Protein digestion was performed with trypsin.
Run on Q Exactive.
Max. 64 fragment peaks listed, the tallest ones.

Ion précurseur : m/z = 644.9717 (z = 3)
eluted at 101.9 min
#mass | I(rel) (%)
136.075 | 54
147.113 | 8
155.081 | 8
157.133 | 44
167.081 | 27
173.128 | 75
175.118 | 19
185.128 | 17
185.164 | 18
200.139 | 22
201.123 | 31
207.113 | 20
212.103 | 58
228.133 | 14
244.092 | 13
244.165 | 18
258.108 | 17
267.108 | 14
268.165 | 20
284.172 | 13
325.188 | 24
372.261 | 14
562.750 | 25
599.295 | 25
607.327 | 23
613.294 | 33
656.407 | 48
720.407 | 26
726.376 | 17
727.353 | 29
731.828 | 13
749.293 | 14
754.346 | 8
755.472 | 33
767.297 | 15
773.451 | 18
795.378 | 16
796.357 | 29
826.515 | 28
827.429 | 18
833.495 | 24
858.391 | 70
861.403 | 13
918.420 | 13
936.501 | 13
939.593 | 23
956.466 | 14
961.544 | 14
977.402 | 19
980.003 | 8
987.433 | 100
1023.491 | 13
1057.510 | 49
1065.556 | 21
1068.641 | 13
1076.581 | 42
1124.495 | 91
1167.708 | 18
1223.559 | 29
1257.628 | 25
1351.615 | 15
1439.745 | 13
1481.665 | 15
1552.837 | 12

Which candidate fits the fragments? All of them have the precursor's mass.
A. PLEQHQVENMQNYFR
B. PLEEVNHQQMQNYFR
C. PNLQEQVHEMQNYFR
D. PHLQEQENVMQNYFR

The answer is C. Matched ions (b and y): 5 for A, 5 for B, 13 for C and 5 for D.

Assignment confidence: 0.99
Assignments: 987.433 [y7], 1124.495 [y8], 858.391 [y6], 212.103 [b2], 136.075 [Imm-Y], 1057.510 [b9-H2O], 727.353 [y5], 1223.559 [y9], 796.357 [y12-NH3(2+)], 562.750 [y8(2+)], 599.295 [y4], 325.188 [b3], 200.139 [NL-CO internal], 175.118 [y1], 258.108 [QE internal], 1351.615 [y10], 267.108 [HE internal], 228.133 [NL internal], 731.828 [y11-H2O(2+)], 861.403 [y13(2+)], 918.420 [y14(2+)]